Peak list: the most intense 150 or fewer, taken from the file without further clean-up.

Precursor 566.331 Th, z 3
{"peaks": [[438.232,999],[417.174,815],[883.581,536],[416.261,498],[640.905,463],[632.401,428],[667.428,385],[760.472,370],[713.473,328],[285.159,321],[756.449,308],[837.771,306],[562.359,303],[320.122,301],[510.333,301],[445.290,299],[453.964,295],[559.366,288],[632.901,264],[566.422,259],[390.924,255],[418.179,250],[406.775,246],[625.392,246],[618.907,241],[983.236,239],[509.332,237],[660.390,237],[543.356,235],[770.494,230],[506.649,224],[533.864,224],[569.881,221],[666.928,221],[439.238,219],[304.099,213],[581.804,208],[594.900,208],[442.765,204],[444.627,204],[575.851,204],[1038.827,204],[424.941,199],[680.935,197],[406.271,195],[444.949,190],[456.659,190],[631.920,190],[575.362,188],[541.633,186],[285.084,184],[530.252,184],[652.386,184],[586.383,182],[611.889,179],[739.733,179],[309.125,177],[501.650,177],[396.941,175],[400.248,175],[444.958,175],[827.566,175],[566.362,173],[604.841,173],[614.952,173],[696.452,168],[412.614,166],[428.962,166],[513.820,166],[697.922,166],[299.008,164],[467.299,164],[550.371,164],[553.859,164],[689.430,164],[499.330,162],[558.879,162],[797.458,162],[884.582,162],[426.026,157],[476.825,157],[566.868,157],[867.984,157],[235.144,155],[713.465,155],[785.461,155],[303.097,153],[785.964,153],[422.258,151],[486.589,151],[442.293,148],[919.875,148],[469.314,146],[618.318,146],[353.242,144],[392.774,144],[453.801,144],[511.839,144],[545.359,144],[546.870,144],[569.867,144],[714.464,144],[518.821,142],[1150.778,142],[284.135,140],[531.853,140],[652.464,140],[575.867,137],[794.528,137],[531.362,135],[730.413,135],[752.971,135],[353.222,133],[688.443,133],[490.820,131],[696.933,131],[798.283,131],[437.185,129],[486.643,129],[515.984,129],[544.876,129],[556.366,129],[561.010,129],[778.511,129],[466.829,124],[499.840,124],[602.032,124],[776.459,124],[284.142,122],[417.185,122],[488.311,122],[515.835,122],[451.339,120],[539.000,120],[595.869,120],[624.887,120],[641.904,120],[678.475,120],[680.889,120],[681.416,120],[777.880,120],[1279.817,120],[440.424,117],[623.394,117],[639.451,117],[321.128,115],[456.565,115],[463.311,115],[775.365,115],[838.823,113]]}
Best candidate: QGVLGIKVKIMLPWD
Confidence: good
Runners-up: nothing close
Chemical formula: C80H133N19O19S; Calculated mass: 1695.9746 Da; Intensity explained: 16%; Backbone bonds with an ion: 4 of 14; Neutral mass: 1695.971 Da; Order not shown by the fragments: Q1-G2, V3-M11, W14-D15
Peak identities: 320.122 = y2 | 321.128 = y2 isotope | 417.174 = y3 | 418.179 = y3 isotope | 438.232 = b5-NH3 | 439.238 = b5-NH3 isotope | 510.333 = b10-NH3++ | 530.252 = y4 | 575.362 = b11-H2O++ | 575.851 = b11-NH3++ | 575.867 = b11-H2O++ isotope | 640.905 = b12++ | 689.430 = b13++ | 756.449 = y13++

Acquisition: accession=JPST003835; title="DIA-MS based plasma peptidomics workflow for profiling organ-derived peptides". The biological material was derived from Mus musculus. Conditions of this sample: material: kidney; extract: endogenous peptide extract. No protease digestion was performed before the peptides were measured. Recorded on timsTOF HT.